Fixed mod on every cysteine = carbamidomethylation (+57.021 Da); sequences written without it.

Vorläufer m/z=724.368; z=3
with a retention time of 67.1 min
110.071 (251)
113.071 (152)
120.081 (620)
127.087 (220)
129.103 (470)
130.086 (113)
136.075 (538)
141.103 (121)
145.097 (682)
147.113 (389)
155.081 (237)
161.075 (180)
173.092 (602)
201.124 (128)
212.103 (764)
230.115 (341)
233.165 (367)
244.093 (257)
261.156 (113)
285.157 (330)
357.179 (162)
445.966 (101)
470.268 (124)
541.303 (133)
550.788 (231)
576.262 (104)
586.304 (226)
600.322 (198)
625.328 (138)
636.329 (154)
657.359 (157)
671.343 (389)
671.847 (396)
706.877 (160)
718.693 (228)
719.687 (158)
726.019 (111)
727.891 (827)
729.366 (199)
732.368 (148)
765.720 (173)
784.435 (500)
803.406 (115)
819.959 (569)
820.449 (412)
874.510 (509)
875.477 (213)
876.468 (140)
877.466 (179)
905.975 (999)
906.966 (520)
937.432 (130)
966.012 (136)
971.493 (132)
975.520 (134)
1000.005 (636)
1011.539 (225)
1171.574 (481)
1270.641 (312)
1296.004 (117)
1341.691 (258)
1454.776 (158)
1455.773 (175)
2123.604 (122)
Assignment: ATGMGDALLAVCHPDSITTIK - 99%
Modified residues: only the fixed ones | Calculated monoisotopic mass: 2170.0762 Da | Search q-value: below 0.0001 | Protein: Dystonin (Dst, Q91ZU6) | Species: Mus musculus | Precursor neutral mass: 2170.082 Da
Matched peaks:
| m/z | ion |
|---|---|
| 905.975 | y17 2+ |
| 727.891 | y13 2+ |
| 212.103 | b3-H2O |
| 145.097 | a2 |
| 1000.005 | y19 2+ |
| 173.092 | b2 |
| 819.959 | y15 2+ |
| 784.435 | y14 2+ |
| 1171.574 | y10 |
| 129.103 | y1-H2O |
| 671.847 | y12 2+ M+1 |
| 147.113 | y1 |
| 671.343 | y12 2+ |
| 230.115 | b3 |
| 1270.641 | y11 |
| 1341.691 | y12 |
| 244.093 | internal GDA |
| 110.071 | immonium H |
| 155.081 | b2-H2O |
| 718.693 | p-NH3 3+ |
| 586.304 | y10 2+ |
| 1011.539 | y9 |
| 877.466 | y16 2+ |
| 1455.773 | y13 M+1 |
| 357.179 | internal GDAL |
| 1454.776 | y13 |
| 971.493 | y18 2+ |
| 201.124 | internal SI |
| 130.086 | y1-NH3 |

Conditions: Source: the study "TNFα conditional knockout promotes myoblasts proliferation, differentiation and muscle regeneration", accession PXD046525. Organism: Mus musculus. Sample details: material: primary myoblasts; genotype: floxed control (Tnf flox); time: 2 days differentiation; extract: cytoplasmic protein fraction. Protease for the digest: trypsin. Fragmentation: HCD; instrument: Orbitrap Exploris 480.